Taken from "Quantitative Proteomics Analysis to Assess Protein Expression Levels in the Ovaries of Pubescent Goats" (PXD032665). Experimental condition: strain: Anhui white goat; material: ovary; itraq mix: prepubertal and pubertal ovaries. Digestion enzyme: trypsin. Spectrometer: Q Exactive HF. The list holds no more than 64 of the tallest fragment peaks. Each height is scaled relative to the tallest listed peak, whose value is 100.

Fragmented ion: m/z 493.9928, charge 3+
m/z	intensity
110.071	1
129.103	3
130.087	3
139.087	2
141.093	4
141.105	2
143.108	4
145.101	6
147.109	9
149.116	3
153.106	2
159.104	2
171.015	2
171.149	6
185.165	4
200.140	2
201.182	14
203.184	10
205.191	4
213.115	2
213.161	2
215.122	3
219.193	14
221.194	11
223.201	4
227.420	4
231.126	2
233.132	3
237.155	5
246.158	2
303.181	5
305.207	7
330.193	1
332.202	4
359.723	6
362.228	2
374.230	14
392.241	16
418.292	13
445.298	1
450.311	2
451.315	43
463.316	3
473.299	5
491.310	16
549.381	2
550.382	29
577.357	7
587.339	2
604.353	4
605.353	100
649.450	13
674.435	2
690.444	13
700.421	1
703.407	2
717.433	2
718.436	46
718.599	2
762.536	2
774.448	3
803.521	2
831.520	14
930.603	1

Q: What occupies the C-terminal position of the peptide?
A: K (lysine).

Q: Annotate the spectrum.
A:
y1 +K[iTRAQ8plex]	451.315
y2 +V	550.382
y3 +V	649.450
y4 +L	762.536
b1 +[iTRAQ8plex]-S	392.241
b2 +V	491.310
b3 +N	605.353
b4 +L	718.436
b5 +L	831.520
b2-H2O	473.299
b3-H2O	587.339
b4-H2O	700.421
a2	463.316
a3	577.357
a4	690.444
a5	803.521
int(LV-CO)	185.165
int(LV)	213.161

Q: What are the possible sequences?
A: [iTRAQ8plex]-SVNLLVVK[iTRAQ8plex] (99%)

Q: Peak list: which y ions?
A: y1, y2, y3 and y4.

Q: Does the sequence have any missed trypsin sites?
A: Missed cleavages: none.